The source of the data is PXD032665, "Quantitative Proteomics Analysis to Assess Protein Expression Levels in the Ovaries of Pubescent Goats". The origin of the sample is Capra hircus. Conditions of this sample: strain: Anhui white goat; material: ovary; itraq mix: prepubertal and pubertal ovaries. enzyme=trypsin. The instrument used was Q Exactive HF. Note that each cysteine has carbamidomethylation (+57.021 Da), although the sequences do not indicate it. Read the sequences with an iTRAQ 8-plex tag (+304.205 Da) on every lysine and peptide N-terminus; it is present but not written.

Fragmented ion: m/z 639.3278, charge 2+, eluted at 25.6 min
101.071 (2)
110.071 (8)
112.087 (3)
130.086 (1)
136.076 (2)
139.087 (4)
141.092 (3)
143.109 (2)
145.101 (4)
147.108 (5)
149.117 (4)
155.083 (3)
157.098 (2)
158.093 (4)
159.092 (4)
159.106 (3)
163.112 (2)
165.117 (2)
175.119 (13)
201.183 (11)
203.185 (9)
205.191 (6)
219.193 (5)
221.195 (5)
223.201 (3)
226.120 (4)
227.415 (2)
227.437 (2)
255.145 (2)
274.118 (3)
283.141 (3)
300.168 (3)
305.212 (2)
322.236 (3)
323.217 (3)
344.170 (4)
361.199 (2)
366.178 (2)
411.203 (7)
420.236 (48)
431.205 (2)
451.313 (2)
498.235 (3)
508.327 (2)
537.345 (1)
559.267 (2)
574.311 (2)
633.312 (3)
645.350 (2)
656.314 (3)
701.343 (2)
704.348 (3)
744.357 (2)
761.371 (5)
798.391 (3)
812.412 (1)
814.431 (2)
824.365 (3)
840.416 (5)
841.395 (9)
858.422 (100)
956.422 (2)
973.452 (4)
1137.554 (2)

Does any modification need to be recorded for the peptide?
Modifications to report: none.

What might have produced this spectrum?
DPGAGQSWR
Assignment confidence: 0.99

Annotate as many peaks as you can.
immonium Q: 101.071
immonium R-NH3: 112.087
int(PG): 155.083
y_1-NH3+: 158.093
immonium W: 159.092
y_1+: 175.119
int(PGA): 226.120
int(SW): 274.118
int(PGAG): 283.141
tag ion: 305.212
y_2-NH3+: 344.170
y_2+: 361.199
b_1+: 420.236
y_3-NH3+: 431.205
y_4-NH3+: 559.267
b_3+: 574.311
y_5+: 633.312
b_4+: 645.350
y_6+: 704.348
y_7+: 761.371
y_8-H2O+: 840.416
y_8-NH3+: 841.395
y_8+: 858.422

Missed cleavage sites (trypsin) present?
Zero missed sites.

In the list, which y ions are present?
y1, y2, y5, y6, y7 and y8.

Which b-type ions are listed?
b1, b3 and b4.

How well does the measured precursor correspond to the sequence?
The expected m/z is 639.3306, making the error -4.4 ppm.